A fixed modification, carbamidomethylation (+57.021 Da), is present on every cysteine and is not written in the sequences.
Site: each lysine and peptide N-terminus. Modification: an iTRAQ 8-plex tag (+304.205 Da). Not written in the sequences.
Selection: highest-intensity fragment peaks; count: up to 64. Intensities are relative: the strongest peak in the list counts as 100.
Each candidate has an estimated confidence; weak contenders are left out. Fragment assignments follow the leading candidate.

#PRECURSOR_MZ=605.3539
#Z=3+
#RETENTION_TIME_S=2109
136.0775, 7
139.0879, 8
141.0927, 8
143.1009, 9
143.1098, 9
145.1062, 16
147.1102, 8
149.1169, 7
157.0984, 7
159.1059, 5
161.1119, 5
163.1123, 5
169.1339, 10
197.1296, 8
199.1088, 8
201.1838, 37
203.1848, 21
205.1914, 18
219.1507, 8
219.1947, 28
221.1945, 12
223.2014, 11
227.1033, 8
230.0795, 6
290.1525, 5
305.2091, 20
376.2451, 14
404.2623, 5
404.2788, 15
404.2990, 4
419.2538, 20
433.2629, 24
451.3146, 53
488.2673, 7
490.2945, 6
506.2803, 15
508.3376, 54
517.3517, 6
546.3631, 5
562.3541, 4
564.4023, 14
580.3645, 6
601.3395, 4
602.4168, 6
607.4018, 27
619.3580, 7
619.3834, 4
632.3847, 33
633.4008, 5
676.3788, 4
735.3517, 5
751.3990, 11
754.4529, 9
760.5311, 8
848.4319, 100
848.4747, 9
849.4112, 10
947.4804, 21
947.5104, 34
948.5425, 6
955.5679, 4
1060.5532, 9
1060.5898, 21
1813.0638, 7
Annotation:
  305.2091 intact tag
  419.2538 b1
  451.3146 y1
  488.2673 b2-H2O
  506.2803 b2
  508.3376 y2
  607.4018 y3
  619.3834 b3
  848.4319 b6
  947.5104 b7
  1060.5898 b8
Best hit: NSLGGDVLFVGK, 0.99
Mods: only the fixed ones; Calculated monoisotopic mass: 1813.0559 Da; Precursor mass error: -8.8 ppm; Explained intensity: 40%; Cleavages seen: 9 of 11; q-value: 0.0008; Protein match: 5'-3' exoribonuclease (XRN2, A0ABI7VXA7); Precursor neutral mass: 1813.040 Da; Order not fixed by the main ion series: G4-D6

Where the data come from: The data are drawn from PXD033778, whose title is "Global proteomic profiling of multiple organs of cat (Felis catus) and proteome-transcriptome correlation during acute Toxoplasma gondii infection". Species: Felis catus. Recorded for this sample: time: 7 days post-infection. The enzyme used for digestion was trypsin. Which instrument? TripleTOF 5600.